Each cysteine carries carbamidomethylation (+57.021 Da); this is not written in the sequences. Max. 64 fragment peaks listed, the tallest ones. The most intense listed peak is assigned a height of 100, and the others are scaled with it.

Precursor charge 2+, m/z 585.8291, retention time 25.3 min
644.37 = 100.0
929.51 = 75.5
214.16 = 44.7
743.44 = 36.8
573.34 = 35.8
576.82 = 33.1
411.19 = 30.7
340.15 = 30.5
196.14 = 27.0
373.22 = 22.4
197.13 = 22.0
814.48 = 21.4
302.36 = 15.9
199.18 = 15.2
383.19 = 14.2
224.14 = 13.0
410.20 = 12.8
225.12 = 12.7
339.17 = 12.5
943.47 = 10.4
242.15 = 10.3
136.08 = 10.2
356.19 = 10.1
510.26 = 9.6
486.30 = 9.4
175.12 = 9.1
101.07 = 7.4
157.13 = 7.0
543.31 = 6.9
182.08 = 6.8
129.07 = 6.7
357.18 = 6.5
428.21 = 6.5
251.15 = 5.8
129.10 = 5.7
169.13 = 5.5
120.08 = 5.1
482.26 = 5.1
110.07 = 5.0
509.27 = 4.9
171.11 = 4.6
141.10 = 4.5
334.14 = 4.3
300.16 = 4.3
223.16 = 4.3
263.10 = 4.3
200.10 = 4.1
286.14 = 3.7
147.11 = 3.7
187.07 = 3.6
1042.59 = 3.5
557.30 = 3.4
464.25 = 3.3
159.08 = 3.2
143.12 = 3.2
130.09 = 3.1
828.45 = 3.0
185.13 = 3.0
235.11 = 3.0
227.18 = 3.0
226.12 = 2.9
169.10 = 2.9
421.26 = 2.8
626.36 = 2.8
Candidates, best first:
#1 QIDAVASLPTR (very high)
Modified residues: none
Monoisotopic mass: 1169.6404 Da
Mass error: +2.7 ppm
Cleavages seen: 9 of 10
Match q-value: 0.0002
From protein: Large ribosomal subunit protein uL10 (rplJ, Q5ZYQ2)
Location: 122-132
Taxon: Legionella pneumophila
Measured neutral mass: 1169.644 Da
Termini: one end was not made by the enzyme
Peak identities: 644.37 (y6); 929.51 (y9); 214.16 (a2); 743.44 (y7); 573.34 (y5); 576.82 (prec-H2O^2); 411.19 (b4-NH3); 340.15 (b3-NH3); 373.22 (y3); 814.48 (y8); 224.14 (b2-H2O); 410.20 (b4-H2O); 225.12 (b2-NH3); 339.17 (b3-H2O); 242.15 (b2); 356.19 (y3-NH3); 510.26 (b5-NH3); 486.30 (y4); 175.12 (y1); 101.07 (a1); 357.18 (b3); 428.21 (b4); 509.27 (b5-H2O); 171.11 (internal AV); 300.16 (internal IDA); 286.14 (internal DAV); 187.07 (internal DA); 1042.59 (y10); 159.08 (internal AS); 143.12 (internal AV-CO); 626.36 (y6-H2O)

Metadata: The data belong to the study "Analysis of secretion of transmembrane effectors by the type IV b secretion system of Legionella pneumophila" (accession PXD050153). The sample derives from Legionella pneumophila. Proteins were proteolysed with trypsin. Note that the data were acquired on Q Exactive with HCD fragmentation.